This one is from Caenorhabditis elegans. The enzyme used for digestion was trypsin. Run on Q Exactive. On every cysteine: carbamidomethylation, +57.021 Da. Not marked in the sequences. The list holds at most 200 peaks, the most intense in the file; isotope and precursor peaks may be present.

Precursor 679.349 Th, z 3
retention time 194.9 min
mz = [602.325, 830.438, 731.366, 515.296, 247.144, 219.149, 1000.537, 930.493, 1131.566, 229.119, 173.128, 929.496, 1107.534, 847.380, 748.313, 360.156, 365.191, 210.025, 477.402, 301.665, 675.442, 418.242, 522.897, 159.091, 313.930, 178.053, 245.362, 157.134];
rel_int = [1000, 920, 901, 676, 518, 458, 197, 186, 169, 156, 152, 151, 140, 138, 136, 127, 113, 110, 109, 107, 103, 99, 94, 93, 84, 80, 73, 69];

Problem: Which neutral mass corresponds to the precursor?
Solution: From (m/z − 1.00728) × 3 we get 2035.025 Da.

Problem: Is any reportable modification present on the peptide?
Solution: No, none to report.

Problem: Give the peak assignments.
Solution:
418.242  y4
515.296  y5 +P
602.325  y6 +S
301.665  y6^2
731.366  y7 +E
830.438  y8 +V
929.496  y9 +V
1000.537  y10 +A
1131.566  y11 +M
247.144  b2 +VF
1107.534  b9
219.149  a2
229.119  VE internal
360.156  PDF internal
748.313  PDFWMA internal
159.091  immonium W

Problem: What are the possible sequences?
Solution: VFLPDFWMAVVESPSVGR (prob. 0.99)